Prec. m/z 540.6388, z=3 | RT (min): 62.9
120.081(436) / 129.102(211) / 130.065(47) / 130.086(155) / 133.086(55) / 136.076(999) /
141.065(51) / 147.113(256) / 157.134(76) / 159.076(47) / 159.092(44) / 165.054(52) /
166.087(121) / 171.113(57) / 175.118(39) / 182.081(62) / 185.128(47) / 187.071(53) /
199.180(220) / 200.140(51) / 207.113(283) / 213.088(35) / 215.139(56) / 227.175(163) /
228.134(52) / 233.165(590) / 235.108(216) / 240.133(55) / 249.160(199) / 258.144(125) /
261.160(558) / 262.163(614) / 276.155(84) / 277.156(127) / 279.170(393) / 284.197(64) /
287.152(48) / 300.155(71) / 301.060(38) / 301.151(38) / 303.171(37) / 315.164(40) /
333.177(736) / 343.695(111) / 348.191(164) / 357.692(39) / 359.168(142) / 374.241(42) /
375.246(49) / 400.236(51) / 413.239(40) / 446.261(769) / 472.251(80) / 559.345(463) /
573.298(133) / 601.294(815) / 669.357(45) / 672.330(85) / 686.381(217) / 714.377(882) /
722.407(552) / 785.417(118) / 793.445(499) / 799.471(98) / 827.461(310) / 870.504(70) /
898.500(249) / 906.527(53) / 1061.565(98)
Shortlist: {"SDRLELLAYLLGEK": 0.99}
Formula: C73H122N18O23; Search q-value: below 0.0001; Neutral mass: 1618.895 Da; Termini: one end was not made by the enzyme; Order not shown by the fragments: S1-R3
Explained peaks:
129.102 y1-H2O
130.086 y1-NH3
136.076 immonium Y
147.113 y1
157.134 int. LA-CO
159.076 int. GE-CO
171.113 int. LG
185.128 int. LA
187.071 int. GE
199.180 int. LL-CO
207.113 int. AY-CO
227.175 int. LL
235.108 int. AY
249.160 int. YL-CO
258.144 y2-H2O
276.155 y2
277.156 int. YL
284.197 int. LLG
300.155 int. LGE
301.151 b5^2
315.164 y3-H2O
333.177 y3
348.191 int. LAY
357.692 b6^2
359.168 b3
413.239 int. LLGE
446.261 y4
472.251 b4
559.345 y5
573.298 a5
601.294 b5
686.381 a6
714.377 b6
722.407 y6
793.445 y7
799.471 a7
827.461 b7
870.504 a8
898.500 b8
906.527 y8
1061.565 b9

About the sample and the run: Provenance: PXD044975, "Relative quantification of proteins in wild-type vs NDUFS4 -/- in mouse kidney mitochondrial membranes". Sampled organism(s): Mus musculus. Conditions of this sample: material: kidney mitochondrial membranes; genotype: Ndufs4 knockout (-/-); health: Leigh syndrome model; time: age 4-5 weeks. The proteins underwent trypsin digestion. Instrument used: Q Exactive HF. Fragmentation used: HCD.